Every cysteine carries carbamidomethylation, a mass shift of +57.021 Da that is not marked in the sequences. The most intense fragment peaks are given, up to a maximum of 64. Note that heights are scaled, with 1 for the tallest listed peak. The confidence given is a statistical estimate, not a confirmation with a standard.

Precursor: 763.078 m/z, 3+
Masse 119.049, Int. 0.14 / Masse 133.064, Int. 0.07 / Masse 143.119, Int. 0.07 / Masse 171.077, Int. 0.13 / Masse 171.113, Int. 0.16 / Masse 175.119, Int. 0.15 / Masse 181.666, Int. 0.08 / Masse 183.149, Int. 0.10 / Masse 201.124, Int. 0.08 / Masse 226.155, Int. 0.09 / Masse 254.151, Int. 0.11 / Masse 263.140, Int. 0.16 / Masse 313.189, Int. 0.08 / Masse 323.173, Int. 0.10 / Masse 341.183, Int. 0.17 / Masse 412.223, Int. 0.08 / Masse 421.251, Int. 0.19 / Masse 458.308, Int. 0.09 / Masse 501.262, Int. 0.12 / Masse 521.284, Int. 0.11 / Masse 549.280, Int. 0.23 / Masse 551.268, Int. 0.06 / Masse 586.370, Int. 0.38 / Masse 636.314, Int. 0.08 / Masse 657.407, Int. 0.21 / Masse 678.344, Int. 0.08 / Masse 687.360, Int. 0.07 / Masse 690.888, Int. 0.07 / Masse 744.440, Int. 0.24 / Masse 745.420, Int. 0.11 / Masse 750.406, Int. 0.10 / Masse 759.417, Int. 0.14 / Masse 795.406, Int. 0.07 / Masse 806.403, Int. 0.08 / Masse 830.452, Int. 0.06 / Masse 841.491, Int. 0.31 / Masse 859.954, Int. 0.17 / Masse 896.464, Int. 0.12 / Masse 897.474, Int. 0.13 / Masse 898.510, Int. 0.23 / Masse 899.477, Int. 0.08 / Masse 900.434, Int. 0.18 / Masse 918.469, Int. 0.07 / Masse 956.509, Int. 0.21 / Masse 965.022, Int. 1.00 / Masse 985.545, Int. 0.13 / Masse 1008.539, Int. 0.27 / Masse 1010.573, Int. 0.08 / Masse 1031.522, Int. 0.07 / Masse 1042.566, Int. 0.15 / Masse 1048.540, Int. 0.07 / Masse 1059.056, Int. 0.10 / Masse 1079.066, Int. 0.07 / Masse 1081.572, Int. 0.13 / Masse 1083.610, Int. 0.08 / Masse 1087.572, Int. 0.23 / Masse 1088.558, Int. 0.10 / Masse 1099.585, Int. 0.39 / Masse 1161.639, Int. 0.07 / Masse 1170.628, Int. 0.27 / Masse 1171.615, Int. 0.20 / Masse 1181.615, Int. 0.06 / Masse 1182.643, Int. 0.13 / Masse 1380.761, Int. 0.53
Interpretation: LGTSPLSNHPLAGGSGPSAGAGLLR [high]
Calculated mass: 2286.2080 Da
Explained intensity: 70%
Backbone bonds with an ion: 18 of 24
Source protein: PPE family immunomodulator PPE68 (PPE68, P9WHW9)
Protein positions: 255-279
Species: Mycobacterium tuberculosis
Precursor neutral mass: 2286.212 Da
Stretches of unproven order: P5-L6, S7-N8, P10-L11, G20-A21, G22-L24
Fragment assignments: 965.022: y21(2+), 1380.761: y16, 1099.585: y13, 586.370: y6, 841.491: y9, 1008.539: y22(2+), 1170.628: y14, 744.440: y8, 1087.572: y24(2+), 549.280: int PLSNH, 898.510: y10, 956.509: y21-17(2+), 657.407: y7, 1171.615: b12-17, 421.251: y9(2+), 859.954: y19(2+), 341.183: b4-18, 171.113: b2, 1042.566: y12, 175.119: y1, 759.417: y17(2+), 985.545: y11, 1081.572: y13-18, 254.151: b3-18, 750.406: y17-18(2+), 1059.056: y23(2+), 458.308: y4, 412.223: int PLSN, 201.124: int LS, 690.888: y16(2+), 1079.066: y24-17(2+), 1048.540: b24-17(2+), 143.119: a2

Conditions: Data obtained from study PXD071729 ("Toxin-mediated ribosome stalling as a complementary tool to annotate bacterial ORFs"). The sample comes from Mycobacterium tuberculosis H37Rv. The peptides come from proteins digested with trypsin. Data were collected on Orbitrap Eclipse.